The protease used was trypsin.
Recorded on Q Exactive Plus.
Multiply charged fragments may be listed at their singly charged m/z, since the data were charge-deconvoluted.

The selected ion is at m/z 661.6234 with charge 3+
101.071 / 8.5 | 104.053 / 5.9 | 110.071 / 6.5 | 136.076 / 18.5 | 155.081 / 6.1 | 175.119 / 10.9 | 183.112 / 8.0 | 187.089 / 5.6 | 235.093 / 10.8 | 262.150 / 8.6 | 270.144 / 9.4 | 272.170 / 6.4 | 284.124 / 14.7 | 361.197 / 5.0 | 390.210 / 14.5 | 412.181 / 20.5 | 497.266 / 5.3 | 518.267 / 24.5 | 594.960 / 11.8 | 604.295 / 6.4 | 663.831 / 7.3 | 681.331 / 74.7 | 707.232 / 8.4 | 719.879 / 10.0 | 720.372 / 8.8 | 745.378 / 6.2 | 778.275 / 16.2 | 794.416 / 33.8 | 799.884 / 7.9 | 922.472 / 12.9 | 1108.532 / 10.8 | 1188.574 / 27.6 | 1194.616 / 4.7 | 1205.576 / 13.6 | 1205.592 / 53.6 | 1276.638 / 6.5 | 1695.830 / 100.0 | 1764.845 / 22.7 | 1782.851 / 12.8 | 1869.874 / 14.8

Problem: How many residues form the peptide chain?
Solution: A total of 17 residues.

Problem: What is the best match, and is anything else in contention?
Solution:
* MMEDAEAPGEQLYQQSR: high, 99%

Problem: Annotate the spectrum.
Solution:
- y_5, 681.331
- y_10, 1205.592
- y_6, 794.416
- y_10-NH3, 1188.574
- y_4, 518.267
- int PGEQ, 412.181
- Y immonium, 136.076
- b_7, 778.275
- int PGE, 284.124
- y_3, 390.210
- y_7, 922.472
- y_1, 175.119
- y_9, 1108.532
- a_2, 235.093
- y_2, 262.150
- Q immonium, 101.071
- b_6, 707.232
- y_11, 1276.638
- int PG, 155.081
- M immonium, 104.053

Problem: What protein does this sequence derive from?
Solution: UPF0449 protein C19orf25 (C19orf25, Q9UFG5), residues 51 to 67.

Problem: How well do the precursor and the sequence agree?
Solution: The error is -1.3 ppm relative to the theoretical m/z of 661.6243.